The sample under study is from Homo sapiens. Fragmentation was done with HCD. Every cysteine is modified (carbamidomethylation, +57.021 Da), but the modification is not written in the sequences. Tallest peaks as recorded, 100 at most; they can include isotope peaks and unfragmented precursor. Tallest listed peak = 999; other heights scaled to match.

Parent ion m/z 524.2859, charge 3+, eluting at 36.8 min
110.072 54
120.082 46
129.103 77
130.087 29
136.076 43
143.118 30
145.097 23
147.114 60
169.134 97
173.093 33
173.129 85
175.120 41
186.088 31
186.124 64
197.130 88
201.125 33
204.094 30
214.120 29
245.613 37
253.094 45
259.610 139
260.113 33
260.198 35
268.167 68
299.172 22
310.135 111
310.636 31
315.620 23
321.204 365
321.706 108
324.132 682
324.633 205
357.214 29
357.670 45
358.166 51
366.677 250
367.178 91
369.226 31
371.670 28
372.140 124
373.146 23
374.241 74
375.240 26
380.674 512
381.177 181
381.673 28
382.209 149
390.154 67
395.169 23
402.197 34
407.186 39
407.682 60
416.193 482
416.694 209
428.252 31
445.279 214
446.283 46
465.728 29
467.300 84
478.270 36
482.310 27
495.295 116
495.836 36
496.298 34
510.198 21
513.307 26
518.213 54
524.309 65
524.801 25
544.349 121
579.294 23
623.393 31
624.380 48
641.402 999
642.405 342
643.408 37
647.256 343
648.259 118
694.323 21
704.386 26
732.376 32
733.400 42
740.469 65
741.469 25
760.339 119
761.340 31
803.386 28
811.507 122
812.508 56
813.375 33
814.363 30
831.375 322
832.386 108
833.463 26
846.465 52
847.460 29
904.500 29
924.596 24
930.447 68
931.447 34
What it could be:
1) HDHQEIAVPVANLK, probability 99%
Modifications: none; Formula: C69H111N21O21; Precursor error: +6.1 ppm; Intensity explained: 80%; Protein match: Nucleoplasmin-3 (NPM3, O75607); Residues: 89-102; Taxon: Homo sapiens
Matched peaks: 110.072 = immonium H, 129.103 = y1-H2O, 130.087 = y1-NH3, 147.114 = y1, 169.134 = internal VP-CO, 186.088 = internal AN, 197.130 = internal VP, 253.094 = b2, 259.610 = b4^2+, 260.113 = b4^2+ iso1, 260.198 = y2, 268.167 = internal AVP, 299.172 = internal ANL, 315.620 = b5-NH3^2+, 321.204 = y6^2+, 321.706 = y6^2+ iso1, 324.132 = b5^2+, 324.633 = b5^2+ iso1, 357.214 = y3-NH3, 371.670 = b6-H2O^2+, 372.140 = b3-H2O, 373.146 = b3-H2O iso1, 374.241 = y3, 380.674 = b6^2+, 381.177 = b6^2+ iso1, 382.209 = internal PVAN, 390.154 = b3, 395.169 = internal HQE, 407.186 = b7-H2O^2+, 407.682 = b7-NH3^2+, 416.193 = b7^2+, 416.694 = b7^2+ iso1, 428.252 = y4-NH3, 445.279 = y4, 446.283 = y4 iso1, 465.728 = b8^2+, 495.295 = internal PVANL, 496.298 = internal PVANL iso1, 510.198 = internal DHQE, 518.213 = b4, 544.349 = y5, 624.380 = y6-NH3, 641.402 = y6, 642.405 = y6 iso1, 643.408 = y6 iso2, 647.256 = b5, 648.259 = b5 iso1, 740.469 = y7, 741.469 = y7 iso1, 760.339 = b6, 761.340 = b6 iso1, 803.386 = a7, 811.507 = y8, 812.508 = y8 iso1, 813.375 = b7-H2O, 831.375 = b7, 924.596 = y9, 930.447 = b8, 931.447 = b8 iso1